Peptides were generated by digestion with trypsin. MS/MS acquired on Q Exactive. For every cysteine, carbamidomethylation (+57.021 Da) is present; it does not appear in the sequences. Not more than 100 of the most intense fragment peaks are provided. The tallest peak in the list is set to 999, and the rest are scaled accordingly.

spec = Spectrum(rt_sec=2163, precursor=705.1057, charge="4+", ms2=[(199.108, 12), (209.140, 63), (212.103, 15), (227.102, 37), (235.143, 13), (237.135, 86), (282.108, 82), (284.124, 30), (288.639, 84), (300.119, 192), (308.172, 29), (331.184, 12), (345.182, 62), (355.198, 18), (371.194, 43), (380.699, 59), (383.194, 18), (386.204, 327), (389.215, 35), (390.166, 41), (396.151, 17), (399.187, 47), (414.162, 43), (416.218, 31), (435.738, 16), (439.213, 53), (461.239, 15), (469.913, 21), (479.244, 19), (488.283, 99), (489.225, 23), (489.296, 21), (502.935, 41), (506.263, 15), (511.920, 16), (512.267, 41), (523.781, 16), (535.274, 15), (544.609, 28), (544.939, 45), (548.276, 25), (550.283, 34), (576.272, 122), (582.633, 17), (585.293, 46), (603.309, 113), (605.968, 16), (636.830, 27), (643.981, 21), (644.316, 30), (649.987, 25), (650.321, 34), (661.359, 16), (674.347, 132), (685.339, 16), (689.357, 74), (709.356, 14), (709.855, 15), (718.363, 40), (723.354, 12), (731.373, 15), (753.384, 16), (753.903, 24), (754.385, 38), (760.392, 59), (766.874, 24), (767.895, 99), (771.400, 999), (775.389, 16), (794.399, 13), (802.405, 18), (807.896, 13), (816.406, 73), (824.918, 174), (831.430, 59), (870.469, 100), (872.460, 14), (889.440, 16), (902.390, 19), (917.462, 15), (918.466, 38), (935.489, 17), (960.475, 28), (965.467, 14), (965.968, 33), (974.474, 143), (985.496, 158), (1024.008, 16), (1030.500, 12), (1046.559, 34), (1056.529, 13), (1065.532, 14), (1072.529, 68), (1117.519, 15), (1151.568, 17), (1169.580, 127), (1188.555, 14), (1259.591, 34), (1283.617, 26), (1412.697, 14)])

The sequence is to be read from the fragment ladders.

The precursor has m/z 705.1057 and charge 4+, which gives a neutral mass of 2816.394 Da.

y ladder from the C-terminus, baseline water + proton = 19.018:
y(n) 389.215: +370.197 = an open gap
y(n) 488.283: +99.068 = V
y(n) 603.309: +115.026 = D
y(n) 674.347: +71.038 = A
y(n) 771.400: +97.053 = P
y(n) 870.469: +99.069 = V
y(n) 985.496: +115.027 = D
y(n) 1072.529: +87.033 = S
y(n) 1169.580: +97.051 = P
y(n) 1283.617: +114.037 = N
MH+ exceeds the last y ion by 1533.78, corresponding to an open gap

b series, reading in from the N-terminus, initial value a proton (1.007):
b2 237.135: +236.128 = a mass that would fit H + V
b3 308.172: +71.037 = A
b4 439.213: +131.041 = M
b5 576.272: +137.059 = H
b6 689.357: +113.085 = L/I
b7 760.392: +71.035 = A
b8 831.430: +71.038 = A
b9 918.466: +87.036 = S
b10 1046.559: +128.093 = K

b 1046.559 plus y 1283.617 differs from the neutral mass plus two protons by 488.23 = an open gap

Result: [236.128 Da]AMHLAASK[488.23 Da]NPSDVPADV[370.197 Da], incomplete where a mass is shown. Leu and Ile weigh the same, so both are written L.

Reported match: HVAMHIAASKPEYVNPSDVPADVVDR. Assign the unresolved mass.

The gap of 236.128 is HV, calculated 236.127.
The gap of 488.23 is PEYV, calculated 488.227.
The gap of 370.197 is VDR, calculated 370.196.
Total: 2816.392 Da calculated, 2816.394 Da from the precursor.

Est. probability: 0.99
Marked peaks: {"y7": 771.400, "y7(2+)": 386.204, "internal-PSD": 300.119, "b15(2+)": 824.918, "y9": 985.496, "b18(2+)": 974.474, "y6": 674.347, "y11": 1169.580, "b5": 576.272, "y5": 603.309, "y8": 870.469, "b14(2+)": 767.895, "y4": 488.283, "b2": 237.135, "b5(2+)": 288.639, "internal-PSD-H2O": 282.108, "b6": 689.357, "b15-NH3(2+)": 816.406, "y10": 1072.529, "a2": 209.140, "b6(2+)": 345.182, "b7(2+)": 380.699, "b7": 760.392, "b8": 831.430, "b4": 439.213, "internal-PSDV": 399.187, "y11(2+)": 585.293, "internal-NPSD": 414.162, "internal-PEY": 390.166, "b14(3+)": 512.267, "b13(2+)": 718.363, "b9": 918.466, "internal-PE": 227.102, "y3": 389.215, "b15(3+)": 550.283, "b18(3+) iso1": 650.321, "b10": 1046.559, "b18-NH3(2+)": 965.968, "b8(2+)": 416.218, "internal-PAD": 284.124, "b3": 308.172, "b12(2+)": 636.830, "y12": 1283.617, "a5": 548.276, "b18(3+)": 649.987, "b13(3+)": 479.244, "internal-DVPA": 383.194, "internal-KPE": 355.198, "b16(3+)": 582.633, "y11-H2O": 1151.568, "b10(2+)": 523.781, "b19(2+)": 1024.008, "a6": 661.359, "y7-H2O": 753.384, "y8(2+)": 435.738, "internal-NP": 212.103, "b13-NH3(2+)": 709.855, "b18-H2O(2+)": 965.467, "b13-H2O(2+)": 709.356, "internal-PE-CO": 199.108}